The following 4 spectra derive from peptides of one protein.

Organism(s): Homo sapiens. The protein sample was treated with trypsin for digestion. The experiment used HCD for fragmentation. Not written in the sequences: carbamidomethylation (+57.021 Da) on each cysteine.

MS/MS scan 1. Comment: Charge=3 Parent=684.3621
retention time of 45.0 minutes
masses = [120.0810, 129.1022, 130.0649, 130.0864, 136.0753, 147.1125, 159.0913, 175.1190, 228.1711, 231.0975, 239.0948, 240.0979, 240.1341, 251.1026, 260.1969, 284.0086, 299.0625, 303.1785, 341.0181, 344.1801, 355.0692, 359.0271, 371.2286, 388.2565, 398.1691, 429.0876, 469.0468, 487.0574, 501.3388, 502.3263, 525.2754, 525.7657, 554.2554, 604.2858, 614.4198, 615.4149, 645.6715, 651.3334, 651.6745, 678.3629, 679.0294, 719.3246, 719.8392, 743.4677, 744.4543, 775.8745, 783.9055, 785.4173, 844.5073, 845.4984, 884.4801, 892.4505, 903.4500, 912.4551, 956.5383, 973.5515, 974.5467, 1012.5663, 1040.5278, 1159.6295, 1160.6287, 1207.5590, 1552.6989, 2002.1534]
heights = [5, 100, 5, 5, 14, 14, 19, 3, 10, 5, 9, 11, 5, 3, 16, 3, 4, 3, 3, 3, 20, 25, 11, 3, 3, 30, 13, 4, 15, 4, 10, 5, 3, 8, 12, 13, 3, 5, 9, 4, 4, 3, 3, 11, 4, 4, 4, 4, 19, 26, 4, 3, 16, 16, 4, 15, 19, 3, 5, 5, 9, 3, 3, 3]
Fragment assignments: 147.1125 is y1 +K | 260.1969 is y2 +L | 388.2565 is y3 +Q | 501.3388 is y4 +L | 614.4198 is y5 +L | 743.4677 is y6 +E | 844.5073 is y7 +T | 973.5515 is y8 +E | 1159.6295 is y9 +W | 912.4551 is y14++ | 651.3334 is y15+++ +K | 228.1711 is b2 +VK | 892.4505 is b7 | 1207.5590 is b9 +WE | 604.2858 is b9++ | 719.3246 is b11++ +TE | 775.8745 is b12++ +L | 129.1022 is y1-H2O | 130.0864 is y1-NH3 | 371.2286 is y3-NH3 | 956.5383 is y8-NH3 | 903.4500 is y14-H2O++ | 678.3629 is precursor-H2O+++ | 344.1801 is internal-TEL | 136.0753 is immonium Y | 159.0913 is immonium W
Assignment: VKEQ[Deamidated]KDYWETELLQLK 99%

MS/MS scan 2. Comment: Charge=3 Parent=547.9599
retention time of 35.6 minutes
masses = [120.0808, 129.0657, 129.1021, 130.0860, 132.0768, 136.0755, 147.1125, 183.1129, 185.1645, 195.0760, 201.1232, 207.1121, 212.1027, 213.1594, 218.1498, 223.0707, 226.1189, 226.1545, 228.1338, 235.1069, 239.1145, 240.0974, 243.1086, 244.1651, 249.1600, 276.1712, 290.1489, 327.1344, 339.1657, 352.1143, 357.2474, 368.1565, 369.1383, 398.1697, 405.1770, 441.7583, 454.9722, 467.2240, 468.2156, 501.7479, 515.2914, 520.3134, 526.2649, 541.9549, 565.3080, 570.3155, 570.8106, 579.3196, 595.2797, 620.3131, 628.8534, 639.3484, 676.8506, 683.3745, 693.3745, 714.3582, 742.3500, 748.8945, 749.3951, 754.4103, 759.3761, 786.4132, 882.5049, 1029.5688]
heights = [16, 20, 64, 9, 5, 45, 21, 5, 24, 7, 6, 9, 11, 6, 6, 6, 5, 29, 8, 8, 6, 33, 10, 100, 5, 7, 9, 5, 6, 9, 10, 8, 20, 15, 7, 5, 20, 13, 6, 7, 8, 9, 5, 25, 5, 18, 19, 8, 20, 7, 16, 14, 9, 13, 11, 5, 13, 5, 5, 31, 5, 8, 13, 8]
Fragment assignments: 147.1125 is y1 +K | 244.1651 is y2 +P | 357.2474 is y3 +L | 520.3134 is y4 +Y | 683.3745 is y5 +Y | 754.4103 is y6 +A | 882.5049 is y7 +K | 441.7583 is y7++ | 1029.5688 is y8 +F | 515.2914 is y8++ | 579.3196 is y9++ +Q | 628.8534 is y10++ +V | 693.3745 is y11++ +E | 129.1021 is y1-H2O | 130.0860 is y1-NH3 | 226.1545 is y2-H2O | 570.8106 is y9-NH3++ | 748.8945 is y12-NH3++ | 239.1145 is b2-H2O | 240.0974 is b2-NH3 | 368.1565 is b3-H2O | 369.1383 is b3-NH3 | 467.2240 is b4-H2O | 595.2797 is b5-H2O | 742.3500 is b6-H2O | 541.9549 is precursor-H2O+++ | 207.1121 is internal-AY-CO | 228.1338 is internal-VQ | 235.1069 is internal-AY | 276.1712 is internal-FK | 327.1344 is internal-YY | 398.1697 is internal-AYY | 526.2649 is internal-KAYY | 120.0808 is immonium F | 136.0755 is immonium Y | 749.3951 is y12-NH3++ M+1
Assignment: QQEVQFKAYYLPK 99%

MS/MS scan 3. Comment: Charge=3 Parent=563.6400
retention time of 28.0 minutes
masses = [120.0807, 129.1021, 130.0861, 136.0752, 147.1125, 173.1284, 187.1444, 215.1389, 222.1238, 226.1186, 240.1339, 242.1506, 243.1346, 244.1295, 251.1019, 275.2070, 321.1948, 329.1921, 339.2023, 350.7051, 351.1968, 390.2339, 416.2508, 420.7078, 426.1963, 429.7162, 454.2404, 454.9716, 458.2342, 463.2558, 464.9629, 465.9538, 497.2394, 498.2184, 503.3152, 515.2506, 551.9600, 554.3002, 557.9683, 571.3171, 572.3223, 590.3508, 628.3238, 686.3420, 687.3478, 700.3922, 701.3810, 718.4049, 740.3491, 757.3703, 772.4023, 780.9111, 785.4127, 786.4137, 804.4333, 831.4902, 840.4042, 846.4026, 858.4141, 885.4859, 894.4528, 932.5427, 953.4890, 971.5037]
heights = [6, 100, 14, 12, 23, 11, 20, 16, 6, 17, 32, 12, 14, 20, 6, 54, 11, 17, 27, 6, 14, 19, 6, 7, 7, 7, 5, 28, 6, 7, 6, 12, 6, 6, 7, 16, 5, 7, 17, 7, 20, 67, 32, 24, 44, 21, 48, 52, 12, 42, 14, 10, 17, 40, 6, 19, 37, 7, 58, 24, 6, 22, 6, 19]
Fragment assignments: 147.1125 is y1 +K | 275.2070 is y2 +K | 390.2339 is y3 +N[Deamidated] | 503.3152 is y4 +I | 590.3508 is y5 +S | 718.4049 is y6 +Q | 831.4902 is y7 +L | 416.2508 is y7++ | 932.5427 is y8 +T | 780.9111 is y13++ | 515.2506 is b4 | 628.3238 is b5 +L | 757.3703 is b6 +E | 858.4141 is b7 +T | 429.7162 is b7++ | 971.5037 is b8 +L | 129.1021 is y1-H2O | 130.0861 is y1-NH3 | 700.3922 is y6-H2O | 701.3810 is y6-NH3 | 350.7051 is y6-H2O++ | 351.1968 is y6-NH3++ | 772.4023 is y13-NH3++ | 240.1339 is b2-NH3 | 120.0807 is b2-H2O++ | 497.2394 is b4-H2O | 498.2184 is b4-NH3 | 740.3491 is b6-NH3 | 840.4042 is b7-H2O | 420.7078 is b7-H2O++ | 953.4890 is b8-H2O | 557.9683 is precursor-NH3+++ | 187.1444 is internal-TL-CO | 215.1389 is internal-TL | 242.1506 is internal-LQ | 243.1346 is internal-EL | 244.1295 is internal-N[Deamidated]K
Assignment: KQEELETLQSIN[Deamidated]KK 99%

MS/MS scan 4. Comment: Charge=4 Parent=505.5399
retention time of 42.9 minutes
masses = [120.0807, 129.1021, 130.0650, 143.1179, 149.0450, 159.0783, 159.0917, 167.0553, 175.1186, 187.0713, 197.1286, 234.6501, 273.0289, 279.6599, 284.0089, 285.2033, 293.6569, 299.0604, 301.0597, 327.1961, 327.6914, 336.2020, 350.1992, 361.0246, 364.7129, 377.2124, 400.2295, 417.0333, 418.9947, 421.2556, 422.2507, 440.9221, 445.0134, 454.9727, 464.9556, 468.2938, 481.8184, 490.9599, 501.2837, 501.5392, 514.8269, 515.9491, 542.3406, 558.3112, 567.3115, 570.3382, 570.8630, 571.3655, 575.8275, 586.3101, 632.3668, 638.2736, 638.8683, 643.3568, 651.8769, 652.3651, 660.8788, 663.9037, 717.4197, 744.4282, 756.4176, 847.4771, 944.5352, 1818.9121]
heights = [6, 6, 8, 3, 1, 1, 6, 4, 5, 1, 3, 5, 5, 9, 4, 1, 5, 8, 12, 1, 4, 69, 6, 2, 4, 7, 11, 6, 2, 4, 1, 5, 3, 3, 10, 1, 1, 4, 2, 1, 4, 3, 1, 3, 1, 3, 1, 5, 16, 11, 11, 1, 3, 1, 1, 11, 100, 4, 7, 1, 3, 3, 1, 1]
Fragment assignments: 175.1186 is y1 +R | 377.2124 is y3 +TT | 847.4771 is y7 | 575.8275 is y9++ +FR | 632.3668 is y10++ +I | 660.8788 is y11++ +G | 440.9221 is y11+++ | 717.4197 is y12++ +I | 285.2033 is b2 +RK | 400.2295 is b3 +D | 586.3101 is b4 +W | 293.6569 is b4++ | 350.1992 is b5++ +I | 756.4176 is b6 +G | 567.3115 is y9-NH3++ | 651.8769 is y11-H2O++ | 652.3651 is y11-NH3++ | 558.3112 is a4 | 501.2837 is precursor-NH3++++ | 120.0807 is immonium F | 159.0917 is immonium W | 501.5392 is precursor-NH3++++ M+1
Assignment: RKDWIGIFRVGWKTTR 99%

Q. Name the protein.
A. Calcium-binding and coiled-coil domain-containing protein 2 (CALCOCO2, Q13137).

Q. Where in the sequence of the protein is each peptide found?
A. RKDWIGIFRVGWKTTR (52-67), QQEVQFKAYYLPK (88-100), KQEELETLQSINKK (180-193), VKEQKDYWETELLQLK (198-213).

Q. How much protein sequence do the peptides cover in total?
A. 59 of 446 residues; coverage 13%.